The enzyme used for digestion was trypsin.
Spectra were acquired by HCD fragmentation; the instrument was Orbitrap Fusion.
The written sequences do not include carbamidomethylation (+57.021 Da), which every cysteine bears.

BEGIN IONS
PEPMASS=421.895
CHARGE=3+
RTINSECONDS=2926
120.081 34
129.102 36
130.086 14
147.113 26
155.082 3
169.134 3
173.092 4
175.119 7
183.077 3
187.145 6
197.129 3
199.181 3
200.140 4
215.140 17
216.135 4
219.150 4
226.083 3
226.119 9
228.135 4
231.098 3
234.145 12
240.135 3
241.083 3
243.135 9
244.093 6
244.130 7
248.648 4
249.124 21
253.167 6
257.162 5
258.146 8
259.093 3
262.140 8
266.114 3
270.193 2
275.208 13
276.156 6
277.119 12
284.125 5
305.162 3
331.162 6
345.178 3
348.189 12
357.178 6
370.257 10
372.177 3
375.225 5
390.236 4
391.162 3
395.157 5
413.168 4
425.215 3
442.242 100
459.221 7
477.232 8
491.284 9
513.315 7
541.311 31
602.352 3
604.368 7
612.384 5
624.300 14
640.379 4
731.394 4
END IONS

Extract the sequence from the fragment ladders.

From precursor m/z 421.895 and charge 3+, the neutral mass comes to 1262.663 Da.

y ladder as read from the C-terminus, with water plus a proton (19.018) as the base:
y1 147.113: +128.095 = K
y2 234.145: +87.032 = S
y3 348.189: +114.044 = N
y4 477.232: +129.043 = E
y5 624.300: +147.068 = F
The last y ion falls 639.37 short of MH+, which corresponds to a gap (residues unknown)

Reading from the N-terminal end, the b series starts at a proton (1.007):
b2 270.193: +269.186 = a mass that would fit L/I + R
b4 442.242: +172.049 = a mass that would fit D + G
b5 541.311: +99.069 = V
b6 640.379: +99.068 = V

These steps get as far as [269.186 Da][172.049 Da]VVFENSK, leaving the gaps open.

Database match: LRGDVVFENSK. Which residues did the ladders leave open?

269.186 = LR (calculated 269.185)
172.049 = GD (calculated 172.048)
Its calculated mass is 1262.662 Da, and the precursor gives 1262.663.

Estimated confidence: high, 99%
Fragment ions:
b4: 442.24
y1-H2O: 129.10
imm. F: 120.08
b5: 541.31
y1: 147.11
int FE-CO: 249.12
y5: 624.30
y1-NH3: 130.09
int FE: 277.12
y3: 348.19
y2: 234.15
y4: 477.23
y4-H2O: 459.22
a5: 513.32
int EN: 244.09
b2-NH3: 253.17
y3-NH3: 331.16
a6: 612.38
b6: 640.38
y2-H2O: 216.14
int EN-H2O: 226.08
b4-NH3: 425.22
int FEN: 391.16
b2: 270.19
Probable co-eluting peptide: LEEATIITDKK, 3+, precursor 420.91. Ions: b2 243.14, y2 275.21, b3 372.18, y3 390.24, y4 491.28, y5 604.37